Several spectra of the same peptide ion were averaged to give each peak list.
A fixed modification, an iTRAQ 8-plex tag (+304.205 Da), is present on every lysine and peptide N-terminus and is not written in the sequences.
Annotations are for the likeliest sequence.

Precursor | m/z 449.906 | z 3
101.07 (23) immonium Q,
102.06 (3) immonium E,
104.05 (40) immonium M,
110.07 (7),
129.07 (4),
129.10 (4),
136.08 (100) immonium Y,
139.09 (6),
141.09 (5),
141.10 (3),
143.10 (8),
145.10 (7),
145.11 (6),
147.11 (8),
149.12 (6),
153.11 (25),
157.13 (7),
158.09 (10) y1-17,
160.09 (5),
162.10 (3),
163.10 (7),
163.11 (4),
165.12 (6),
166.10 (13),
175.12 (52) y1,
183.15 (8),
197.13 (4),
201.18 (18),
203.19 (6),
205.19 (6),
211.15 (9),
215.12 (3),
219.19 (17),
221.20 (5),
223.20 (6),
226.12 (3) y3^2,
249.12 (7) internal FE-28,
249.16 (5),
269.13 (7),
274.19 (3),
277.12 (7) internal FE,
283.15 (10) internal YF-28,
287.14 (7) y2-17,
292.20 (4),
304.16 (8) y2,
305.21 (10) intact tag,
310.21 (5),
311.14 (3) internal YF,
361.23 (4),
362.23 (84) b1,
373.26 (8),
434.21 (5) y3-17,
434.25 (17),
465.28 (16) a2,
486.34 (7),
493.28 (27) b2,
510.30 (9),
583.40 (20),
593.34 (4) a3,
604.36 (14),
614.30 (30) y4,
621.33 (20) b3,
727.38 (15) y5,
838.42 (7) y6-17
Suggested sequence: GMQLYFER, probability 99%
Mods: only the fixed ones
Monoisotopic mass: 1346.6960 Da
Matched intensity: 61%
From protein: Aminopeptidase N (pepN, P04825)
Protein positions: 403-410
Order not fixed by the main ion series: none

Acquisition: Sampled organism(s): Escherichia coli. The experiment used HCD for fragmentation.